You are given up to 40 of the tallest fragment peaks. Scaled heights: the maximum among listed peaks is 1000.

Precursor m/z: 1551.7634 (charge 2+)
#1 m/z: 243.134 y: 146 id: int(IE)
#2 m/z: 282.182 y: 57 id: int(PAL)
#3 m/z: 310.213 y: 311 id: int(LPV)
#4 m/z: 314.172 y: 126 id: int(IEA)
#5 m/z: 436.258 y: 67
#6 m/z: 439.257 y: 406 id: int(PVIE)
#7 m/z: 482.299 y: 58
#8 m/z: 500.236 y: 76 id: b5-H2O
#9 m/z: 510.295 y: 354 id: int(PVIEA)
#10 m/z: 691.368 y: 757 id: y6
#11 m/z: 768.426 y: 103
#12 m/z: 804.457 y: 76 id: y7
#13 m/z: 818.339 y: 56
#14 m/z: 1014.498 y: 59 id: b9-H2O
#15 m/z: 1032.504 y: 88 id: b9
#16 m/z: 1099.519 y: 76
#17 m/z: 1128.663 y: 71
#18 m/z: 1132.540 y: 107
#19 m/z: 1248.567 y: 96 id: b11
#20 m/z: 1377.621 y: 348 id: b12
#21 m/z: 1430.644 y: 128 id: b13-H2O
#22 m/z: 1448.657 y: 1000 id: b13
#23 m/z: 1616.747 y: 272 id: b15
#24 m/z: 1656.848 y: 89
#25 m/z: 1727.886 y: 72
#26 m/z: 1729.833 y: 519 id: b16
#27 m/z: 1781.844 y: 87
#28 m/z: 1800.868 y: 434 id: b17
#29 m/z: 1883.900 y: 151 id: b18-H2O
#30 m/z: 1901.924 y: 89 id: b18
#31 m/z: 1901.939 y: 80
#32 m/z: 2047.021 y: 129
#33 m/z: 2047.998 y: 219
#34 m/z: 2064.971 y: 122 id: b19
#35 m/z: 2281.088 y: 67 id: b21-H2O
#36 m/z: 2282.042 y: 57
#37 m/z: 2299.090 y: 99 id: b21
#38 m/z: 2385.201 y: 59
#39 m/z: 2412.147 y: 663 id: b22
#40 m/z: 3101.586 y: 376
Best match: TDSTIIYTHTDEAPALATYSFLPVIEAY (prob. 90%)
Modifications: none
Chemical formula: C143H212N30O47
Calculated monoisotopic mass: 3101.5121 Da
Explained intensity: 79%
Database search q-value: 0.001
Protein match: Isocitrate dehydrogenase [NADP] (icd2, A0ABY3ZAJ5)
Species: Streptomyces rimosus
Neutral mass: 3101.512 Da
Residues the ladder does not order: T1-H9, T10-D11, P14-A15, S20-F21, P23-Y28

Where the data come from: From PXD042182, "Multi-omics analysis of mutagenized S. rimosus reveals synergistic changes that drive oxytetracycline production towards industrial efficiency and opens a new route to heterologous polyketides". Sample organism: Streptomyces rimosus subsp. rimosus. Glass-bead lysis in ammonium bicarbonate, trifluoroethanol, DTT/iodoacetamide, trypsin digestion, SepPak cleanup; nanoLC C18 67 min gradient on Q Exactive Plus, data-dependent top 10 HCD; MaxQuant label-free quantification. Conditions of this sample: material: cells. Digest: trypsin. These are deconvoluted peaks, so an ion of higher charge, the precursor included, can appear at its 1+ m/z.